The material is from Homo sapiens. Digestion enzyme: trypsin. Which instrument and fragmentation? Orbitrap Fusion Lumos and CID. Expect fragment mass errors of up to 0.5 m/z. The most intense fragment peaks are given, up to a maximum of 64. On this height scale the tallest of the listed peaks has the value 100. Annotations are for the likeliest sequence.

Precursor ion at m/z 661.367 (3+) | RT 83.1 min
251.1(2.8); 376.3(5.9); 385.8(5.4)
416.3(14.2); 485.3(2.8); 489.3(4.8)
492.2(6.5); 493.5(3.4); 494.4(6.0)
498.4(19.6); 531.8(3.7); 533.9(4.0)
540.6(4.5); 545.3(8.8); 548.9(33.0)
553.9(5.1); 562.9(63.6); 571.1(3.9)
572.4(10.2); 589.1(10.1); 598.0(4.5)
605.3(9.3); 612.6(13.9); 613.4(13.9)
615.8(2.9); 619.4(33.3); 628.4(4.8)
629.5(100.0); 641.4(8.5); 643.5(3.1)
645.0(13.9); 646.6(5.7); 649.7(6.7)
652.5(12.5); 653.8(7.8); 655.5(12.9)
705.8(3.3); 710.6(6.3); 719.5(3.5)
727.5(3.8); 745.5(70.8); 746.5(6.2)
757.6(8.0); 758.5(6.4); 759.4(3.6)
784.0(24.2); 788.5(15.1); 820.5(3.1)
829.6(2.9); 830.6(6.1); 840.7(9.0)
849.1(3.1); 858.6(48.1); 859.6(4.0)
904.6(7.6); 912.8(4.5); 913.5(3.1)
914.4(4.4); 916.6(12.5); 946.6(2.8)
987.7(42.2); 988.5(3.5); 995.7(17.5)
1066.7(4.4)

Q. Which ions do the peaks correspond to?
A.
ion	m/z
y3 +LQR	416.3
y4 +E	545.3
y6 +SL	745.5
y7 +L	858.6
y8 +H	995.7
y8²⁺	498.4
y9 +A	1066.7
y9²⁺	533.9
y10²⁺ +Q	598.0
y14²⁺	820.5
b3 +[TMT6plex]-LTQ	572.4
b5 +SE	788.5
b6 +Q	916.6
b7 +A	987.7
b7²⁺	494.4
b8²⁺ +H	562.9
b9²⁺ +L	619.4
b11²⁺ +SL	719.5
b12²⁺ +E	784.0
b13²⁺ +L	840.7
b14²⁺ +Q	904.6
y6-H2O	727.5
y10-H2O²⁺	589.1
b4-H2O or y5-NH3	641.4
prec-H2O³⁺	655.5
y6 iso1	746.5
y7 iso1	859.6
b7 iso1	988.5

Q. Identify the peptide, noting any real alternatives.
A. [TMT6plex]-LTQSEQAHLSLELQR
Confidence: secure

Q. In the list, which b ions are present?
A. b3, b5, b6, b7, b8, b9, b11, b12, b13 and b14.

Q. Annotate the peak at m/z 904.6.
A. The ion b14²⁺ gives the peak at m/z 904.6; it corresponds to the first 14 residues (LTQSEQAHLSLELQ), charge 2+.